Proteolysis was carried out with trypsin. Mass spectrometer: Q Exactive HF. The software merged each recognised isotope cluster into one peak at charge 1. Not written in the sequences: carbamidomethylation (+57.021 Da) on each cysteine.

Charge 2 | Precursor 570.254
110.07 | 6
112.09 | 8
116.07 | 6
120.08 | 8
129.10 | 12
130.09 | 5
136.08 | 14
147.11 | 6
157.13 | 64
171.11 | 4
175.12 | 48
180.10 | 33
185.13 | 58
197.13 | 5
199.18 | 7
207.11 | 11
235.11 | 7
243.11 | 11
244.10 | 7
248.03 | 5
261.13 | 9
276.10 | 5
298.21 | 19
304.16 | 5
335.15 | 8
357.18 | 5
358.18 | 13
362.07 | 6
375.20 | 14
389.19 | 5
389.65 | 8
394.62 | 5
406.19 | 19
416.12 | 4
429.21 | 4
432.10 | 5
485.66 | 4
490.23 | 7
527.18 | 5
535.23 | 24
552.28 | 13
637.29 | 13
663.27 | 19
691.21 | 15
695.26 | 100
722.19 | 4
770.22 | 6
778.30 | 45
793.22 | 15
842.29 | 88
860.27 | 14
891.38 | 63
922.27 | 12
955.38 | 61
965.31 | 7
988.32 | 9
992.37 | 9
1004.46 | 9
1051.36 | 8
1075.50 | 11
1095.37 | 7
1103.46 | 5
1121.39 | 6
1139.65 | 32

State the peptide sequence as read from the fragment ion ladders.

With m/z 570.254 and charge 2+, the precursor has a neutral mass of 1138.493 Da.

The y series goes from the C-terminus, and its starting value is water plus a proton (19.018):
y1 175.12: +156.10 = R
y2 335.15: +160.03 = C(+57.02)
y3 406.19: +71.04 = A
y4 535.23: +129.04 = E
y5 695.26: +160.03 = C(+57.02)
y6 842.29: +147.03 = M(+15.99)
y7 955.38: +113.09 = L/I
Gap between the last y ion and the whole peptide (MH+): 184.12 = a mass that would fit A + L/I

b ladder from the N-terminus, baseline proton = 1.007:
b2 185.13: +184.12 = a mass that would fit A + L/I
b3 298.21: +113.08 = L/I

Sequence with mass gaps: (184.12 Da)LM[Oxidation]CEACR. Read L as L or I.

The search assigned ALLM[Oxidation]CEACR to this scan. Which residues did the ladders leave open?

184.12 = AL (calculated 184.121)
The whole peptide comes to 1138.493 Da, against 1138.493 measured.

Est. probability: 99%
What each peak is: y1 (175.12); y2 (335.15); y3 (406.19); y4 (535.23); y5 (695.26); y6 (842.29); y7 (955.38); b2 (185.13); b3 (298.21); y6-CH4SO (778.30); y7-CH4SO (891.38); y8-CH4SO (1004.46); a2 (157.13); int LM[Oxidation] (261.13); R-NH3 immonium (112.09)